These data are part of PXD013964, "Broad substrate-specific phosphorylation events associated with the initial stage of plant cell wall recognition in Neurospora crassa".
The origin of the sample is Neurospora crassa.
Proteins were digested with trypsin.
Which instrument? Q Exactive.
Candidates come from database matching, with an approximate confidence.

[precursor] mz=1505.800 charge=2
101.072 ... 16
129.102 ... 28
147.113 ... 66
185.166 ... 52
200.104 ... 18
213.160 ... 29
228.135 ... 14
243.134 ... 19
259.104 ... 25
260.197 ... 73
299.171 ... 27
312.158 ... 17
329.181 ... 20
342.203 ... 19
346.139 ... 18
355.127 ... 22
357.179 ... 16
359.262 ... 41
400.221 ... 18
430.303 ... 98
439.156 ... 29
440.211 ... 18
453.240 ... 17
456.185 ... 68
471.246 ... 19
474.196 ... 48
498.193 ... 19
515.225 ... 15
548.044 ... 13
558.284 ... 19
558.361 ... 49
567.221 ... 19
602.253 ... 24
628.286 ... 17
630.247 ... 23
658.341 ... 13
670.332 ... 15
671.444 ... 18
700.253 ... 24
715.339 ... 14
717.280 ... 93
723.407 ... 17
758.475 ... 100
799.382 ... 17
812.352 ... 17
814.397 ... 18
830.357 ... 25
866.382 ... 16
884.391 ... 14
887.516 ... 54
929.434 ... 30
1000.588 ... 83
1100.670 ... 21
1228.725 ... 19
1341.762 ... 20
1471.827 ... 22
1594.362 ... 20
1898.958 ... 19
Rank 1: IVSGGGSQQDIAEAQVELEVLESLQAVLK - almost certain
Modified residues: none
Monoisotopic mass: 3009.5870 Da
Species: Neurospora crassa
Order not fixed by the main ion series: I1-V2, S3-S7, I11-L18, E19-V20
Ion assignments:
m/z 147.113: y1
m/z 260.197: y2
m/z 359.262: y3
m/z 430.303: y4
m/z 558.361: y5
m/z 671.444: y6
m/z 758.475: y7
m/z 887.516: y8
m/z 1000.588: y9
m/z 1228.725: y11
m/z 213.160: b2
m/z 558.284: b7
m/z 814.397: b9
m/z 929.434: b10
m/z 129.102: y1-H2O
m/z 453.240: b6-H2O
m/z 185.166: a2
m/z 200.104: int AQ
m/z 228.135: int QV
m/z 243.134: int EL
m/z 259.104: int SGGG
m/z 299.171: int AQV
m/z 329.181: int SLQ
m/z 342.203: int VEL
m/z 357.179: int QDI
m/z 400.221: int SLQA
m/z 471.246: int VELE
m/z 101.072: imm(Q)